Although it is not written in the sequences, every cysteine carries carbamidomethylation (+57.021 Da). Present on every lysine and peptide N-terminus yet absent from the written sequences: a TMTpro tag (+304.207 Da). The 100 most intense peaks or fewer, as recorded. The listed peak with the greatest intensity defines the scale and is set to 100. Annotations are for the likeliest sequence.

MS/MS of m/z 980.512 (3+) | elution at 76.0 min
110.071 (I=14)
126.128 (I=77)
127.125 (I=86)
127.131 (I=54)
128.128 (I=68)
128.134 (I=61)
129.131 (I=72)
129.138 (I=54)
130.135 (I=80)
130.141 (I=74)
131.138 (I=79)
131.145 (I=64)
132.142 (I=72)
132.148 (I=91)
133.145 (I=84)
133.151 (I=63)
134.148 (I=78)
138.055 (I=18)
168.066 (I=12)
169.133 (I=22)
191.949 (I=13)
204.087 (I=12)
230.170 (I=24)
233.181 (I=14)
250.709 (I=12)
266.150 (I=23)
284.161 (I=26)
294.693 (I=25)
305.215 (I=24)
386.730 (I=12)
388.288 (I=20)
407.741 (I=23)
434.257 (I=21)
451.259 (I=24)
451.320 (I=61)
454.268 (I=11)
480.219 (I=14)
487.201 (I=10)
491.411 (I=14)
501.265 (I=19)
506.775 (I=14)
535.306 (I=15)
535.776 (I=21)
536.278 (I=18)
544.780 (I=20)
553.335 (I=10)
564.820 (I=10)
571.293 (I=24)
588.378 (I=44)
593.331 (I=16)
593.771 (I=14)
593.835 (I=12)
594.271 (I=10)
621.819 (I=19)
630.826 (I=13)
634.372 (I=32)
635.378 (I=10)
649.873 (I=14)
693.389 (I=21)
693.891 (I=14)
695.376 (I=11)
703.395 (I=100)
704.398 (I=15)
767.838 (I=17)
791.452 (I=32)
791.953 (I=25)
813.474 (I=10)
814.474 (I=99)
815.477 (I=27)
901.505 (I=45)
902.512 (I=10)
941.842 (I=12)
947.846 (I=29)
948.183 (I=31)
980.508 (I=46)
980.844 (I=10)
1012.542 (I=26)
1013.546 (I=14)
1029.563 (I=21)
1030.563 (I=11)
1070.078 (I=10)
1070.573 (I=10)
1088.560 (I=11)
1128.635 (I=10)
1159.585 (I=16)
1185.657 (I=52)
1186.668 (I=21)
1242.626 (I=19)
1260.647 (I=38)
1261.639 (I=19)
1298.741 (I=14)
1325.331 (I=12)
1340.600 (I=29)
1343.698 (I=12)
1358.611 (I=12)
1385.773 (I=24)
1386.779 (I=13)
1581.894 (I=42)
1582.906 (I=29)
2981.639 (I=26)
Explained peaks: 451.320 is y1+ | 588.378 is y2+ | 294.693 is y2++ | 814.474 is y4+ | 407.741 is y4++ | 901.505 is y5+ | 451.259 is y5++ | 1029.563 is y6+ | 1128.635 is y7+ | 564.820 is y7++ | 1185.657 is y8+ | 593.331 is y8++ | 1298.741 is y9+ | 649.873 is y9++ | 1385.773 is y10+ | 693.389 is y10++ | 1581.894 is y12+ | 791.452 is y12++ | 1070.078 is y18++ | 434.257 is b1+ | 535.306 is b2+ | 634.372 is b3+ | 1358.611 is b10+ | 1012.542 is y6-NH3+ | 506.775 is y6-NH3++ | 703.395 is b4-H3PO4+ | 1088.560 is b8-H3PO4+ | 1159.585 is b9-H3PO4+ | 1260.647 is b10-H3PO4+ | 1340.600 is b10-H2O+ | 947.846 is p-H3PO4+++ | 980.508 is p+++ | 266.150 is internal PVS-H2O | 284.161 is internal PVS | 454.268 is internal PVSLG | 553.335 is internal PVSLGV | 110.071 is immonium H | 305.215 is intact tag | 126.128 is reporter | 127.125 is reporter | 127.131 is reporter | 128.128 is reporter | 128.134 is reporter | 129.131 is reporter | 129.138 is reporter | 130.135 is reporter | 130.141 is reporter | 131.138 is reporter | 131.145 is reporter | 132.142 is reporter | 132.148 is reporter | 133.145 is reporter | 133.151 is reporter | 134.148 is reporter | 593.835 is y8++ 13C | 635.378 is b3+ 13C | 693.891 is y10++ 13C | 704.398 is b4-H3PO4+ 13C | 791.953 is y12++ 13C | 815.477 is y4+ 13C | 902.512 is y5+ 13C | 948.183 is p-H3PO4+++ 13C | 980.844 is p+++ 13C | 1013.546 is y6-NH3+ 13C | 1030.563 is y6+ 13C | 1070.573 is y18++ 13C | 1186.668 is y8+ 13C | 1386.779 is y10+ 13C | 1582.906 is y12+ 13C
Candidate: ETVS[Phospho]PSNSATPVSLGVQSPEHK - 99%
Mods: phosphorylation on S4
Calculated monoisotopic mass: 2938.4934 Da
Intensity explained: 83%
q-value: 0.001
Protein match: Ankyrin-2 (Ank2, Q8C8R3)
Residues: 2738-2759
Organism: Mus musculus
Cleavage: one end was not made by the enzyme
Residues the ladder does not order: P5-T10, P11-V12, P19-E20

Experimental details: This one is from Mus musculus. Sample details: material: whole brain; time: postnatal day 21; extract: phosphopeptide immunoaffinity enrichment. Proteins were cut into peptides with trypsin. Fragment spectra were generated by HCD and measured on Orbitrap Fusion.